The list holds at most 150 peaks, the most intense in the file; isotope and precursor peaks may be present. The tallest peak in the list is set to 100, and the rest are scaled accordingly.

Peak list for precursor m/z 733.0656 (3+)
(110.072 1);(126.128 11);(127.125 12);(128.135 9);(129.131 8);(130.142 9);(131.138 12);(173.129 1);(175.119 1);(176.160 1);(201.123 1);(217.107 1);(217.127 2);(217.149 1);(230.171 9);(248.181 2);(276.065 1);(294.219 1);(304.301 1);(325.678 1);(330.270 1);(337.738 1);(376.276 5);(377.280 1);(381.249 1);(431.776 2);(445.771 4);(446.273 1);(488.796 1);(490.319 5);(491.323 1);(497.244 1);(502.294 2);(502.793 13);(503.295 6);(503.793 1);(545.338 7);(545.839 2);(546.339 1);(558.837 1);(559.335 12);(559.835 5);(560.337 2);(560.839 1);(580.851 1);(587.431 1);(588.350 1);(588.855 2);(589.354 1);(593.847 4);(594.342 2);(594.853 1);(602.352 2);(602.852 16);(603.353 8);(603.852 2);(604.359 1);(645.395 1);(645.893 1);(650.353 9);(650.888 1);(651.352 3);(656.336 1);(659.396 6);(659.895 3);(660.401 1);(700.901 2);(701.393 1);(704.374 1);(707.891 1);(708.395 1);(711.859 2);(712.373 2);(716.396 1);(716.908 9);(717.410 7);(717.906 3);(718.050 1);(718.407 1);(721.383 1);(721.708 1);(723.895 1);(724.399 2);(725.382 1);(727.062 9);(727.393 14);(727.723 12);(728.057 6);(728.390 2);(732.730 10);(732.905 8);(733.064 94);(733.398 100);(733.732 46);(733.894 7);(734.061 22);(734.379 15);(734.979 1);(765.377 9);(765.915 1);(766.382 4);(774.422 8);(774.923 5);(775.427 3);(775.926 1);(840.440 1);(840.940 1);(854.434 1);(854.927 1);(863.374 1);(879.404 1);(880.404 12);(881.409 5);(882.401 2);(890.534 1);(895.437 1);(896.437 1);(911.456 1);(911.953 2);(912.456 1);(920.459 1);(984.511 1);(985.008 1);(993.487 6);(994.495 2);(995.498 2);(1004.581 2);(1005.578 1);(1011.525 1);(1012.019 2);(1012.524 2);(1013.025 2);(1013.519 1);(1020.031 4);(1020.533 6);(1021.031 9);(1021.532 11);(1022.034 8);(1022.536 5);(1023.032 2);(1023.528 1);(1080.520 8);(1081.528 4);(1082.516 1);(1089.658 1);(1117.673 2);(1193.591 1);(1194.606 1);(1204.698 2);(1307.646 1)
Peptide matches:
#1 [TMT6plex]-K[TMT6plex]SSENLSLDDC[Carbamidomethyl]NK[TMT6plex] (confident)
Precursor mass error: +3.9 ppm
Share of listed intensity explained: 79%
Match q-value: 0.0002
Organism: Rattus norvegicus
Measured neutral mass: 2196.175 Da
Order taken from the database: none
Explained peaks: reporter = 126.128, reporter = 127.125, reporter = 128.135, reporter = 129.131, reporter = 130.142, reporter = 131.138, int LS-CO = 173.129, int LS = 201.123, whole tag = 230.171, int DC[Carbamidomethyl] = 276.065, b1²⁺ = 294.219, y3²⁺ = 325.678, b2²⁺ = 337.738, y1 = 376.276, y1+i = 377.280, b3²⁺ = 381.249, b4²⁺ = 445.771, b4²⁺+i = 446.273, y2 = 490.319, y2+i = 491.323, y6²⁺ = 497.244, b5²⁺ = 502.793, b5²⁺+i = 503.295, b5²⁺+2i = 503.793, b6²⁺ = 559.335, b6²⁺+i = 559.835, b6²⁺+2i = 560.337, b6²⁺+3i = 560.839, b1 = 587.431, b7-H2O²⁺ = 593.847, b7²⁺ = 602.852, b7²⁺+i = 603.353, b7²⁺+2i = 603.852, b7²⁺+3i = 604.359, y3 = 650.353, b8-NH3²⁺ = 650.888, y3+i = 651.352, b8²⁺ = 659.396, b8²⁺+i = 659.895, b8²⁺+2i = 660.401, b9-NH3²⁺ = 708.395, b9²⁺ = 716.908, b9²⁺+i = 717.410, b9²⁺+2i = 717.906, b9²⁺+3i = 718.407, precursor-H2O³⁺ = 727.062, precursor-NH3³⁺ = 727.393, precursor-NH3³⁺+i = 727.723, precursor-NH3³⁺+2i = 728.057, precursor-NH3³⁺+3i = 728.390, precursor³⁺ = 733.064, precursor³⁺+i = 733.398, precursor³⁺+2i = 733.732, precursor³⁺+3i = 734.061, y4 = 765.377, b10-NH3²⁺ = 765.915, y4+i = 766.382, b10²⁺ = 774.422, b10²⁺+i = 774.923, b10²⁺+2i = 775.427, b10²⁺+3i = 775.926, b11²⁺ = 854.434, y5-NH3 = 863.374, y5 = 880.404, y5+i = 881.409, b4 = 890.534, b12²⁺ = 911.456, b12²⁺+i = 911.953, b12²⁺+2i = 912.456, y6 = 993.487, y6+i = 994.495, y6+2i = 995.498, b5 = 1004.581, b5+i = 1005.578, y7 = 1080.520, y7+i = 1081.528, b6 = 1117.673, y8 = 1193.591, b7 = 1204.698, y9 = 1307.646

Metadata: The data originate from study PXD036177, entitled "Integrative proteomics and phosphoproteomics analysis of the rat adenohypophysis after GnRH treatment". Sample species: Rattus norvegicus. Sample details: material: adenohypophysis; multiplexed conditions: negative control and GnRH (gonadorelin) treated. The proteins were cleaved with trypsin. Instrument: Q Exactive HF, HCD.